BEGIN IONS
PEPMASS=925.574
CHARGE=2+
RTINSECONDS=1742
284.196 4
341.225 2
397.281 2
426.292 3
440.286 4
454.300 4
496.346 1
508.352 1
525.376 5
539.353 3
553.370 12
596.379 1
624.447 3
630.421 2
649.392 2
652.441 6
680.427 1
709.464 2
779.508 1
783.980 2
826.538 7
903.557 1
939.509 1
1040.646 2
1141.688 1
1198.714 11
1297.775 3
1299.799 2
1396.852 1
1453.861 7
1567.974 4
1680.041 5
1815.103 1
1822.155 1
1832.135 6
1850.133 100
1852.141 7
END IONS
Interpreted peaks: {"b3": 284.196, "b4": 397.281, "b5": 454.300, "a6": 525.376, "b6": 553.370, "a7": 624.447, "y5": 630.421, "y12++": 649.392, "b7": 652.441, "b8": 709.464, "y15++": 783.980, "y7": 826.538, "y9": 1040.646, "y10": 1141.688, "y11": 1198.714, "y12": 1297.775, "y13": 1396.852, "y14": 1453.861, "y16": 1680.041, "prec": 1850.133}
Likeliest peptide: GILLGVVGTDVPVKELLK (99%)
Mods: none
Chemical formula: C86H152N20O24
From protein: Voltage-dependent calcium channel subunit alpha-2/delta-3 (Cacna2d3, Q9Z1L5)
Protein positions: 494-511
Observed mass: 1849.133 Da
Order taken from the database: G1-I2, D10-V11, P12-V13, K14-K18

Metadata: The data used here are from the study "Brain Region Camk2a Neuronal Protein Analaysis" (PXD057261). Organism of origin: Mus musculus. The sample: extract: BONCAT-labelled protein enrichment (DBCO beads). The protease here was trypsin. MS/MS acquired on timsTOF Pro.